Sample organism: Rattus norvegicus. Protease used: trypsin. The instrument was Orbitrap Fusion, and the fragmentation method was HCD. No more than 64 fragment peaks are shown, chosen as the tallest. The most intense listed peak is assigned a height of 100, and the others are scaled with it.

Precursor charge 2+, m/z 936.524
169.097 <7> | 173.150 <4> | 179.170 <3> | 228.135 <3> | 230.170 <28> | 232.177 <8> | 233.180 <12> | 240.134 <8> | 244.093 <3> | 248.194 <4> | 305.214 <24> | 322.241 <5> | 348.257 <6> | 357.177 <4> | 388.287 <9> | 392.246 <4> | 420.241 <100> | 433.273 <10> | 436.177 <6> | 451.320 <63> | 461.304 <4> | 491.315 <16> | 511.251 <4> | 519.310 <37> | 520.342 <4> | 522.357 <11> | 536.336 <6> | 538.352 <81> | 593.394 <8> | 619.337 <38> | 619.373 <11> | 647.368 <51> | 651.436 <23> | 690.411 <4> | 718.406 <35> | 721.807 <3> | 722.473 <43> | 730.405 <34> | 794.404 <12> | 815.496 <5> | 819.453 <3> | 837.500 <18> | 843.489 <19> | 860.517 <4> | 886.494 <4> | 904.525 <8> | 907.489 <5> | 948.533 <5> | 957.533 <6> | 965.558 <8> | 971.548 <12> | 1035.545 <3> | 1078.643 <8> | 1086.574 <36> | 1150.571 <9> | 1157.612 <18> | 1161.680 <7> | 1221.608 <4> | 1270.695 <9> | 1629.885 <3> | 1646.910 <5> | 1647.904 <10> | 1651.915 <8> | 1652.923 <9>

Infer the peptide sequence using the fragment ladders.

The precursor m/z of 936.524 at charge 2+ translates to a neutral mass of 1871.033 Da.

y ladder (C-terminus first), start = water + proton (19.018):
y1 451.320: +432.302 = K(+304.21)
y2 538.352: +87.032 = S
y3 651.436: +113.084 = L/I
y4 722.473: +71.037 = A
y5 837.500: +115.027 = D
y6 965.558: +128.058 = Q
y7 1078.643: +113.085 = L/I
Subtract the last y ion from the whole peptide (MH+): 793.40 = an unassigned stretch

b series | from N-terminus | start H+ (1.007):
b1 420.241: +419.234 = D with the terminal +304.21
b2 519.310: +99.069 = V
b3 647.368: +128.058 = Q
b4 794.404: +147.036 = M(+15.99)
b5 907.489: +113.085 = L/I
b6 1035.545: +128.056 = Q
b7 1150.571: +115.026 = D
b8 1221.608: +71.037 = A
Subtracting water and the last b ion from MH+: 632.42 = an unassigned stretch

This spectrum was matched to [+304.2071]-DVQM[+15.9949]LQDAISK[+304.2071], which has a computed mass of 1871.032 Da. The ladders do not distinguish L from I.

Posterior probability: 0.99
Fragment ions:
ion	m/z
VQ internal	228.135
QD internal	244.093
intact tag	305.214
LQD internal	357.177
a(1)	392.246
b(1)	420.241
y(1)	451.320
a(2)	491.315
b(2)	519.310
y(2)-H2O	520.342
y(2)	538.352
a(3)	619.373
b(3)	647.368
y(3)	651.436
y(4)	722.473
b(4)-CH4SO	730.405
b(4)	794.404
y(5)	837.500
b(5)-CH4SO	843.489
parent-CH4SO²⁺	904.525
b(5)	907.489
y(6)-NH3	948.533
y(6)	965.558
b(6)-CH4SO	971.548
b(6)	1035.545
y(7)	1078.643
b(7)-CH4SO	1086.574
b(7)	1150.571
b(8)-CH4SO	1157.612
y(8)-CH4SO	1161.680
b(8)	1221.608
b(9)-CH4SO	1270.695